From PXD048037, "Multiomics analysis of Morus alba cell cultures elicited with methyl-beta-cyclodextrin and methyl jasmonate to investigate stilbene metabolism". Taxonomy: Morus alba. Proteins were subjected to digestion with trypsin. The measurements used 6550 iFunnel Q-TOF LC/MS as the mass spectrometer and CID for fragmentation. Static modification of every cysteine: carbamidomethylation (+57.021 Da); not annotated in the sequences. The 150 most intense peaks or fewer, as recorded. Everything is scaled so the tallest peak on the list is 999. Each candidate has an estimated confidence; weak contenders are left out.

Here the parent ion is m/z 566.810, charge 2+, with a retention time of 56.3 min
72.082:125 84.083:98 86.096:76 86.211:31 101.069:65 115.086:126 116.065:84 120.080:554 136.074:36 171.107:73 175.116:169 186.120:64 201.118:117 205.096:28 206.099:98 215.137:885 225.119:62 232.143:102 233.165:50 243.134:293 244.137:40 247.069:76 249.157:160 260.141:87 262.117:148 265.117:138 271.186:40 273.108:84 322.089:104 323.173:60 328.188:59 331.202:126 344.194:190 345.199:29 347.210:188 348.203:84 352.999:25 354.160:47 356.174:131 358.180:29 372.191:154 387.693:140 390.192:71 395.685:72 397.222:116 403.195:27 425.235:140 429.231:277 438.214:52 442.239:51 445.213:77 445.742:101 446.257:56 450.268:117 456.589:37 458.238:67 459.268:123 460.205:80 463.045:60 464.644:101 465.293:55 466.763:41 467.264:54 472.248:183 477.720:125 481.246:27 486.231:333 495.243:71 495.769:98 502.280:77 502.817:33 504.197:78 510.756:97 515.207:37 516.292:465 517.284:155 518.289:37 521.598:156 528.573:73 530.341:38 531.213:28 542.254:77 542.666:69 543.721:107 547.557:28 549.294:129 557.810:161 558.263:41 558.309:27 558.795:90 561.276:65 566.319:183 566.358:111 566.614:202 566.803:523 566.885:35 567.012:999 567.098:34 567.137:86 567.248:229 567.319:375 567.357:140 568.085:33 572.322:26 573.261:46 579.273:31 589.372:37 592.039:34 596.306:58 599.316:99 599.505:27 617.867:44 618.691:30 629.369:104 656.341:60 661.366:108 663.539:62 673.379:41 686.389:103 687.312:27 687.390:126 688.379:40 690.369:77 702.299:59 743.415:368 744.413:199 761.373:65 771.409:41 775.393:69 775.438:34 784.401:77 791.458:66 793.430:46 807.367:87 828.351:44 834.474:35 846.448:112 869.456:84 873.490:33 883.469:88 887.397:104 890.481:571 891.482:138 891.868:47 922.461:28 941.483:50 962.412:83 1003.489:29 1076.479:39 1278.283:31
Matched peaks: Imm-V 72.082, Imm-L/I 86.096, Imm-Q 101.069, Imm-F 120.080, y1 175.116, int FG 205.096, a2 215.137, b2-H2O 225.119, y2 232.143, b2 243.134, b2 isotope 244.137, int FGG 262.117, y3 331.202, b3-H2O 372.191, y4-NH3 442.239, y9^2+ 445.742, y4 459.268, b5-H2O 486.231, y10^2+ 502.280, y5 516.292, precursor-H2O^2+ 557.810, precursor-H2O^2+ isotope 558.309, precursor^2+ 566.803, b6-H2O 599.316, y6 629.369, b7-H2O 656.341, y7 686.389, y8 743.415, y8 isotope 744.413, b8-H2O 784.401, b9-H2O 883.469, y9 890.481, y9 isotope 891.482, b10-NH3 941.483
Peptide matches:
#1 ELFGGIGQVGR - 99%
PTMs: none; Formula: C50H81N15O15; Calculated mass: 1131.6037 Da; Bond coverage: 10 of 10; Precursor neutral mass: 1131.605 Da; Order not fixed by the main ion series: none